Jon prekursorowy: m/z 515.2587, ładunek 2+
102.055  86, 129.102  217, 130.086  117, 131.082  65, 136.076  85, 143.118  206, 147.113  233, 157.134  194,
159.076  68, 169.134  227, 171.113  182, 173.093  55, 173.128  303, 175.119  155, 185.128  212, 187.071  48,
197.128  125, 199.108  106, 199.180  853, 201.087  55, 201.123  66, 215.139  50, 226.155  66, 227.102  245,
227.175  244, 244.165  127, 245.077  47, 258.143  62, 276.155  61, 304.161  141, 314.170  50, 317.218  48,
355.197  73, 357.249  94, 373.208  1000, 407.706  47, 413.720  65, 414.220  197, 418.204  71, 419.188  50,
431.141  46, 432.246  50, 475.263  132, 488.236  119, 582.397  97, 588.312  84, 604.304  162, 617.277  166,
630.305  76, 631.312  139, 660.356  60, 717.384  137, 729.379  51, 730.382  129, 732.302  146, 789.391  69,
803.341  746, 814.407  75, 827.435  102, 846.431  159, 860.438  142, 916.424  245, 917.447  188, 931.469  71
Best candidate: ILADEDPEK, 0.99
Chemical formula: C44H72N10O18
Monoisotopic mass: 1028.5026 Da
Precursor error: +0.2 ppm
Intensity explained: 55%
Precursor neutral mass: 1028.503 Da
Order not fixed by the main ion series: none
Explained peaks:
ion	m/z
immonium E	102.055
y1-H2O	129.102
y1-NH3	130.086
y1	147.113
internal LA-CO	157.134
internal AD-CO	159.076
internal LA	185.128
internal AD	187.071
internal PE-CO	199.108
a2	199.180
internal PE	227.102
b2	227.175
internal DE	245.077
y2-H2O	258.143
y2	276.155
y3-H2O	355.197
y3	373.208
internal ADED	431.141
y4	488.236
y5	617.277
y6	732.302
y7	803.341
y8	916.424

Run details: Sampled organism(s): Drosophila melanogaster. Digestion of the proteins employed trypsin. The measurements used Q Exactive as the mass spectrometer and HCD for fragmentation.